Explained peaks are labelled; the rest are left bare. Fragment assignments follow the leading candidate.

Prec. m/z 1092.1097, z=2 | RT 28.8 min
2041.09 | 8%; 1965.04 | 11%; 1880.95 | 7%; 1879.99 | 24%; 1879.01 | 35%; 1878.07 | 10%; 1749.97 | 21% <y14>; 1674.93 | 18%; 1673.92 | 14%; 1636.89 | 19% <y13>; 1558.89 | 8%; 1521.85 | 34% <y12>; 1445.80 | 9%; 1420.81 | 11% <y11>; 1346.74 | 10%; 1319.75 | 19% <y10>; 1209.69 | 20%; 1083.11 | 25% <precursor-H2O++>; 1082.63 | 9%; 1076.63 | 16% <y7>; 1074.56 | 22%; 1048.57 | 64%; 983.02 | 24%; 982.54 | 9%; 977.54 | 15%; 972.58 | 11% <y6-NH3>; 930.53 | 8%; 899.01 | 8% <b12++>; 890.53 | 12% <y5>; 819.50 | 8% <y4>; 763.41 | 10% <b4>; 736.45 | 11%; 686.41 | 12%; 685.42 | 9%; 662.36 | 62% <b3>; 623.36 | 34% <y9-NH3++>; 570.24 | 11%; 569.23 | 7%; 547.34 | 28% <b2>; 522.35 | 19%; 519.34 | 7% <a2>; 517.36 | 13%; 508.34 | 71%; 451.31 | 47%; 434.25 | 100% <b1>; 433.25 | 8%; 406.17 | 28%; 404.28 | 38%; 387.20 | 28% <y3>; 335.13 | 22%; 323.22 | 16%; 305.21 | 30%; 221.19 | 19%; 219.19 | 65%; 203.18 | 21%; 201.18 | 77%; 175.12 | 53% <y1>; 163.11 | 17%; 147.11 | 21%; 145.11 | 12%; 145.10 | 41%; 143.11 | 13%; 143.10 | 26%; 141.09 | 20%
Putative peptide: [iTRAQ8plex]-EIDTTGSVSVAK[iTRAQ8plex]PDR
Estimated probability: 99%
Also possible: n/a
Elemental formula: C79[13C]14H159N25[15N]2O32 | Theoretical neutral mass: 2182.2055 Da | Explained intensity: 34% | Cleavages seen: 10 of 14 | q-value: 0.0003 | Protein match: Putative zinc finger CCCH domain-containing protein 15-like (C7M84_017564, A0A3R7LU93) | Position in protein: 301-315 | Protein's organism: Penaeus vannamei | Neutral mass: 2182.205 Da | Order not fixed by the main ion series: G6-V8, S9-V10, P13-D14

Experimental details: The specimen is from Penaeus vannamei. Digestion: trypsin. What were the spectra measured on? Q Exactive HF.